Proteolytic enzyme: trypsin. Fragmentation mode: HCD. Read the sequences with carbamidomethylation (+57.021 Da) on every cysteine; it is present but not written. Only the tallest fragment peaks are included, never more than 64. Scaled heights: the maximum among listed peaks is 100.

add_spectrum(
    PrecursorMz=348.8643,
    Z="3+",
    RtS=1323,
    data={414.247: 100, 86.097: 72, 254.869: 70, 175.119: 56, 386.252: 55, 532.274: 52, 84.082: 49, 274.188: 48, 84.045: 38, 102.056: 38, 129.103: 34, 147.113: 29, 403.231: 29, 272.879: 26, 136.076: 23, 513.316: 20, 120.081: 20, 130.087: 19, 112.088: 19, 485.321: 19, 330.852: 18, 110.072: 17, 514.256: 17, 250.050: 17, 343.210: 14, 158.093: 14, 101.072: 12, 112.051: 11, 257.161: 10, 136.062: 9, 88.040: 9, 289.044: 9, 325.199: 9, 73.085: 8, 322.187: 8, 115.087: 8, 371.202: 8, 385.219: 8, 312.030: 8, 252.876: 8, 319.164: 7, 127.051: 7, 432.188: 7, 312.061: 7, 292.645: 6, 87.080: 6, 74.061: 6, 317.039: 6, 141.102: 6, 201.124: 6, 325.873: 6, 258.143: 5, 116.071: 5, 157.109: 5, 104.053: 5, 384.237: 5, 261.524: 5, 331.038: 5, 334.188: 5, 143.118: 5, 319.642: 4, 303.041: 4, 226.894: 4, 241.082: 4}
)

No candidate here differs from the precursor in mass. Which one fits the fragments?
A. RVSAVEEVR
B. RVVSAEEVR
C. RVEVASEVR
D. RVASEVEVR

A, i.e. RVSAVEEVR. How many b and y ions does each candidate match? 8 for A, 6 for B, 4 for C and 4 for D.

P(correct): 0.99
Peak annotations:
175.119: y1
274.188: y2
403.231: y3
532.274: y4
343.210: b3
414.247: b4
513.316: b5
257.161: b5 2+
157.109: y1-H2O
158.093: y1-NH3
385.219: y3-H2O
325.199: b3-H2O
386.252: a4
485.321: a5
258.143: internal VSA
84.045: imm(E-H2O)
102.056: imm(E)
112.088: imm(R-NH3)